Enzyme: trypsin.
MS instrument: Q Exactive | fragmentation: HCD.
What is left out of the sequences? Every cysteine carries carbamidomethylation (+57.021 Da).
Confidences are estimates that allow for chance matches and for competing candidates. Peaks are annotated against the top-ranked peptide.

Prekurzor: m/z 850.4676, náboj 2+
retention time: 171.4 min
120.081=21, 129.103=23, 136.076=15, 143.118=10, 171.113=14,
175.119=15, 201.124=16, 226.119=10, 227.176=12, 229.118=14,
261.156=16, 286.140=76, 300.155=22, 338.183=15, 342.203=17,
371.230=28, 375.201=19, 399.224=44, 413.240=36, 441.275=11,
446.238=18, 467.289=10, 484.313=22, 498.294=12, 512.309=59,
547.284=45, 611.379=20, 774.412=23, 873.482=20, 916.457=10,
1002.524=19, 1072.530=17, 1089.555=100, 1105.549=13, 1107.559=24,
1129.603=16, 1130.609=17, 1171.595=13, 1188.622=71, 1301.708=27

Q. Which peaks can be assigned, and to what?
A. 261.156 -> y2 | 375.201 -> y3 | 446.238 -> y4 | 547.284 -> y5 | 774.412 -> y7 | 873.482 -> y8 | 1002.524 -> y9 | 1089.555 -> y10 | 1188.622 -> y11 | 1301.708 -> y12 | 171.113 -> b2 | 286.140 -> b3 | 399.224 -> b4 | 512.309 -> b5 | 611.379 -> b6 | 1072.530 -> y10-NH3 | 1171.595 -> y11-NH3 | 143.118 -> a2 | 371.230 -> a4 | 484.313 -> a5 | 201.124 -> internal DL-CO | 227.176 -> internal LL | 229.118 -> internal DL | 300.155 -> internal ADL | 342.203 -> internal DLL | 413.240 -> internal ADLL | 441.275 -> internal DLLV

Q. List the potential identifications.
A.
1. VADLLVSEVNITANKN, probability 0.99